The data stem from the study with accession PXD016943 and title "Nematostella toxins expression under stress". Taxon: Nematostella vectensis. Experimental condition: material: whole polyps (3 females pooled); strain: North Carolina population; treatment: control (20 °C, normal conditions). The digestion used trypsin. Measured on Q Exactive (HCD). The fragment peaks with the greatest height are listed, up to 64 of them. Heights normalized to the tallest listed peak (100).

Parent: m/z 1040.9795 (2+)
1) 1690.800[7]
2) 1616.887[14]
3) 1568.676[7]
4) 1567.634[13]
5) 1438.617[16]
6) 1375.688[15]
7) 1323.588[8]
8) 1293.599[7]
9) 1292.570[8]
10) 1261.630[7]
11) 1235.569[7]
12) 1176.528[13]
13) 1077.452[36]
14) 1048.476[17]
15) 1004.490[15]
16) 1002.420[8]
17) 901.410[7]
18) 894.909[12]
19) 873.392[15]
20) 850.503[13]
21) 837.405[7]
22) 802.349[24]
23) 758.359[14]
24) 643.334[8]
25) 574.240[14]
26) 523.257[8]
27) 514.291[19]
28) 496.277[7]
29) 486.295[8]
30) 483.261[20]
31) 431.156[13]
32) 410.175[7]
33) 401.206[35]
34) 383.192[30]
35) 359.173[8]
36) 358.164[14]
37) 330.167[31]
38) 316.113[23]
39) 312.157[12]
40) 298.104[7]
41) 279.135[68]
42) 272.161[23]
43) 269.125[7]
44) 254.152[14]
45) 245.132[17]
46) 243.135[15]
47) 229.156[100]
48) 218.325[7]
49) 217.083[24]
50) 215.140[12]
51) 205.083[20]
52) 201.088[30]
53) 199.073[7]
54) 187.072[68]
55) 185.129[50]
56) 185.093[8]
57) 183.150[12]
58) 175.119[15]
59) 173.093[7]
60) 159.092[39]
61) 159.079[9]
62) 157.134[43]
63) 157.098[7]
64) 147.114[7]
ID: ALSELEDFVKENWEDAEG
Assignment confidence: secure, 99%
Mods: none; Chemical formula: C91H133N21O35; Precursor error: +8.2 ppm; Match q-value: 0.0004; Protein match: PCI domain-containing protein (NEMVEDRAFT_v1g20376, A7S347); Location: 73-90; Precursor neutral mass: 2079.944 Da; Termini: one end was not made by the enzyme
Fragment ions: 205.083 (y(2) +EG), 1077.452 (y(9)), 1176.528 (y(10) +V), 1323.588 (y(11) +F), 1438.617 (y(12) +D), 185.129 (b(2) +AL), 272.161 (b(3) +S), 401.206 (b(4) +E), 514.291 (b(5) +L), 643.334 (b(6) +E), 758.359 (b(7) +D), 1004.490 (b(9) +FV), 1261.630 (b(11) +KE), 1375.688 (b(12) +N), 1690.800 (b(14) +WE), 187.072 (y(2)-H2O), 254.152 (b(3)-H2O), 383.192 (b(4)-H2O), 496.277 (b(5)-H2O), 894.909 (b(15)-NH3++), 157.134 (a(2)), 486.295 (a(5)), 173.093 (int AE-CO), 199.073 (int SE-H2O), 201.088 (int AE), 215.140 (int EL-CO), 217.083 (int SE), 243.135 (int EL), 298.104 (int EDA-H2O), 312.157 (int LSE-H2O), 316.113 (int EDA), 330.167 (int LSE), 358.164 (int LED), 431.156 (int WED), 159.092 (immonium W)